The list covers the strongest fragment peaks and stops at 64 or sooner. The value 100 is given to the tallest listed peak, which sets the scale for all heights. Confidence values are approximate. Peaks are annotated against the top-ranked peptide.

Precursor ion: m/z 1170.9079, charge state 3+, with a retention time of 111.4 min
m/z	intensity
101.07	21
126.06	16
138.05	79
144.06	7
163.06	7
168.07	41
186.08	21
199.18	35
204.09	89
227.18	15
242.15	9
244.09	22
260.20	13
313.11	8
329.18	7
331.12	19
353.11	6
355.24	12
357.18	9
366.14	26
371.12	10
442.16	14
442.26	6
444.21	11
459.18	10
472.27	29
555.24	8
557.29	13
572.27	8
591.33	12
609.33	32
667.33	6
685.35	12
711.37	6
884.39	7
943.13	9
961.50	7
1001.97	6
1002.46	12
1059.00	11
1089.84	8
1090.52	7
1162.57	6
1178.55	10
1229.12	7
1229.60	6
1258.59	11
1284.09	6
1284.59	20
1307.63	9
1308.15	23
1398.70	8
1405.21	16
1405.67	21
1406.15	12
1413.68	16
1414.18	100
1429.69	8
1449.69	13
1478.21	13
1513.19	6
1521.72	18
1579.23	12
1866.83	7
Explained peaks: 260.20 [y2 +IK]; 472.27 [y4 +PD]; 609.33 [y5 +H]; 884.39 [y7 +C[+57.0215]D]; 1258.59 [y10 +NFI]; 1001.97 [y17²⁺]; 1307.63 [y23²⁺]; 1413.68 [y25²⁺ +PD]; 227.18 [b2 +LL]; 355.24 [b3 +Q]; 557.29 [b5 +DS]; 685.35 [b7 +GA]; 591.33 [y5-H2O]; 667.33 [b7-H2O]; 199.18 [a2]; 313.11 [int. QDS-H2O]; 329.18 [int. TLN]; 331.12 [int. QDS]; 357.18 [int. LQD]; 442.26 [int. TLNI]; 444.21 [int. LQDS]; 101.07 [immonium Q]
Best candidate: LLQDSGAPDGTLNIIHGQHDAVNFIC[+57.0215]DHPDIK [high, 90%]
Molecular formula: C152H236N44O50S; Error: +0.6 ppm; Explained intensity: 30%; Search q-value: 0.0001; Taxon: Mus musculus; Residues whose order the peaks leave open: D4-S5, G6-A7, P8-D9, G10-I15, H16-V22, N23-I25, C26-D27, P29-D30, I31-K32

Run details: Sample species: Mus musculus. The sample: genotype: wild type; material: kidney; extract: integral membrane fraction (carbonate-extracted); time: adult. The proteins had been digested by trypsin.